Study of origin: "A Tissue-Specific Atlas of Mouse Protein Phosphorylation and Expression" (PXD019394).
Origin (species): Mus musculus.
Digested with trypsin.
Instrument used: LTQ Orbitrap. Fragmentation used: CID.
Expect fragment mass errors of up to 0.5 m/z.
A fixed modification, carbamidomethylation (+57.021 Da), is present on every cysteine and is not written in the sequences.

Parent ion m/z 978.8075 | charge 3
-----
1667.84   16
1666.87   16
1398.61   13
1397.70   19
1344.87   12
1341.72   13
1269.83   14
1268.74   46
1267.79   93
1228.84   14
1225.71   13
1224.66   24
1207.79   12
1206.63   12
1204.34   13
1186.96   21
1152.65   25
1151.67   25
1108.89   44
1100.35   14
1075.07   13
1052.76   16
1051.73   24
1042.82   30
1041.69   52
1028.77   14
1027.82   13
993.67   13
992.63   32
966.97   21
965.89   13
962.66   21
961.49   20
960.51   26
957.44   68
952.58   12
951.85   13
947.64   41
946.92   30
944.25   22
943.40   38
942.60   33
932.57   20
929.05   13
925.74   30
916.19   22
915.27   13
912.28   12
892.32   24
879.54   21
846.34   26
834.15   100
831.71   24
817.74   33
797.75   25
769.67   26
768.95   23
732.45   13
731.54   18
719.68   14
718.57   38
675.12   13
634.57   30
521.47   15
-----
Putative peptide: GCHN[Deamidated]SPLLLCTSGPGDPEPLLGTVSQAR - 0.35; alternatively GCHNSPLLLCTSGPGDPEPLLGTVSQAR picked at isotope +1 - 0.20
The 1 Da shift has two readings: isotope or deamidation.
Measured neutral mass: 2933.401 Da
Peak identities for the first candidate:
-----
1667.84   16 unassigned
1666.87   16 unassigned
1398.61   13 unassigned
1397.70   19 unassigned
1344.87   12 unassigned
1341.72   13 b12
1269.83   14 unassigned
1268.74   46 y12+i
1267.79   93 y12
1228.84   14 b24-H2O^2
1225.71   13 unassigned
1224.66   24 unassigned
1207.79   12 unassigned
1206.63   12 unassigned
1204.34   13 unassigned
1186.96   21 unassigned
1152.65   25 unassigned
1151.67   25 unassigned
1108.89   44 b21^2
1100.35   14 b21-H2O^2
1075.07   13 unassigned
1052.76   16 unassigned
1051.73   24 unassigned
1042.82   30 y10+i
1041.69   52 y10
1028.77   14 unassigned
1027.82   13 unassigned
993.67   13 unassigned
992.63   32 unassigned
966.97   21 unassigned
965.89   13 unassigned
962.66   21 unassigned
961.49   20 unassigned
960.51   26 unassigned
957.44   68 unassigned
952.58   12 unassigned
951.85   13 unassigned
947.64   41 b18^2
946.92   30 unassigned
944.25   22 unassigned
943.40   38 unassigned
942.60   33 unassigned
932.57   20 unassigned
929.05   13 unassigned
925.74   30 unassigned
916.19   22 unassigned
915.27   13 unassigned
912.28   12 unassigned
892.32   24 unassigned
879.54   21 unassigned
846.34   26 unassigned
834.15   100 b16^2
831.71   24 y8
817.74   33 unassigned
797.75   25 y16^2
769.67   26 unassigned
768.95   23 y15^2
732.45   13 unassigned
731.54   18 unassigned
719.68   14 y7+i
718.57   38 y7
675.12   13 unassigned
634.57   30 y12^2
521.47   15 y10^2
-----